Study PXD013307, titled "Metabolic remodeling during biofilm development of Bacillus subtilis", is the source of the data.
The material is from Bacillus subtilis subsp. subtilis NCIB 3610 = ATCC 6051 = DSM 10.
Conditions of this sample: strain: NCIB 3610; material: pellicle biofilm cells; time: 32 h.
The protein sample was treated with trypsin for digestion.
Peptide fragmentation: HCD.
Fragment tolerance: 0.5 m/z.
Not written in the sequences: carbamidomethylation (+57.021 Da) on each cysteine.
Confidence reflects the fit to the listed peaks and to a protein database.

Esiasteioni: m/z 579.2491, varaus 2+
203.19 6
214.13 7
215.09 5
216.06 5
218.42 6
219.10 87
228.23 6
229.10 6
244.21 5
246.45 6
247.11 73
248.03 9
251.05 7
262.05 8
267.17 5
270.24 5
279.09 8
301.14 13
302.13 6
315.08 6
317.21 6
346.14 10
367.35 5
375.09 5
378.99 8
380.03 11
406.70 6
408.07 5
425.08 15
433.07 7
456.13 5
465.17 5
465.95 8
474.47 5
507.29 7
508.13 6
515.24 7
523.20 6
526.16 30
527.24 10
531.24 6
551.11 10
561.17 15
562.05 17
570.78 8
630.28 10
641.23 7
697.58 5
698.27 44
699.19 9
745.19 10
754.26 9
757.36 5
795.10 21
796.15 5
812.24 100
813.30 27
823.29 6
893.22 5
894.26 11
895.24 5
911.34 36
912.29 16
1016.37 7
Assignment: DMVNGDTYSR (99%)
Modifications: none | Chemical formula: C46H72N14O19S | Theoretical neutral mass: 1156.4819 Da | Precursor mass error: +1.5 ppm | Intensity explained: 61% | Cleavages seen: 7 of 9 | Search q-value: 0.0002 | Organism: Bacillus subtilis | Stretches of unproven order: D1-M2, S9-R10
Fragment annotation: 812.24 [y7], 219.10 [a2], 247.11 [b2], 698.27 [y6], 911.34 [y8], 526.16 [y4], 813.30 [y7 isotope], 912.29 [y8 isotope], 425.08 [y3], 894.26 [y8-NH3], 346.14 [b3], 527.24 [y4 isotope], 699.19 [y6 isotope], 262.05 [y2], 641.23 [y5], 229.10 [b2-H2O], 406.70 [y7^2], 895.24 [y8-NH3 isotope], 456.13 [y8^2], 408.07 [y3-NH3]